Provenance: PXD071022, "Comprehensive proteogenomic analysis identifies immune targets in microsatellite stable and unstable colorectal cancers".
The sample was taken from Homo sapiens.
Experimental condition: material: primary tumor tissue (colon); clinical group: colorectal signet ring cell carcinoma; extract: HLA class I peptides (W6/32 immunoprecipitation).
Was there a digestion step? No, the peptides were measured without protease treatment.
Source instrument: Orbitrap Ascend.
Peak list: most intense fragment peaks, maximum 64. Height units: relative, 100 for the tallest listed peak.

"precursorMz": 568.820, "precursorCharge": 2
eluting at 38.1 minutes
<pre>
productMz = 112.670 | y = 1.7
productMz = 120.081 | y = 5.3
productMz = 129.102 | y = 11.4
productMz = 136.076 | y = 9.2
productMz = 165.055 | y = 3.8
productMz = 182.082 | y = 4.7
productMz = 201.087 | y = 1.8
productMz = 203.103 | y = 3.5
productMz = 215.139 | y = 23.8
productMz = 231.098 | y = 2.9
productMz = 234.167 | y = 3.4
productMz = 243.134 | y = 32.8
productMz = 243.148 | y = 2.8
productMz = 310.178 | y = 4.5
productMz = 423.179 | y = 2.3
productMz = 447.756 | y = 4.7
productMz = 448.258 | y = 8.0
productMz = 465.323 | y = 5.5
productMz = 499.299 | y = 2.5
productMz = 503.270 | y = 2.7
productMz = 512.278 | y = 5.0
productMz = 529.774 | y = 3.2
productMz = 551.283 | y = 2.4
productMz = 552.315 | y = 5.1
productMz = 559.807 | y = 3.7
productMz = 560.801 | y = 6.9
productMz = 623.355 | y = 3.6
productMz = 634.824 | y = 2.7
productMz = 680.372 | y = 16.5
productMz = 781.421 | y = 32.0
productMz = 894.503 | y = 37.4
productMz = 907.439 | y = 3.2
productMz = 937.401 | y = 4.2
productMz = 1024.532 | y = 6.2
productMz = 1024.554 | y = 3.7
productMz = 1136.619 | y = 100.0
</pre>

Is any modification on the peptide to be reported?
No, none to report.

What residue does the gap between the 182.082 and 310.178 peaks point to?
A difference of 128.096 is observed; it matches lysine (K), residue mass 128.095.

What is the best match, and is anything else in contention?
* IEITGAGGKKY | high, 99%

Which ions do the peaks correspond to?
136.076 imm(Y), 182.082 y1, 215.139 a2, 243.134 b2, 243.148 internal GGK, 310.178 y2, 447.756 y9 2+, 503.270 y10-H2O 2+, 512.278 y10 2+, 552.315 y5, 623.355 y6, 680.372 y7, 781.421 y8, 894.503 y9

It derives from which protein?
Deoxynucleoside triphosphate triphosphohydrolase SAMHD1 (SAMHD1, Q9Y3Z3), residues 397 to 407.

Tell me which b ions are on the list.
b2.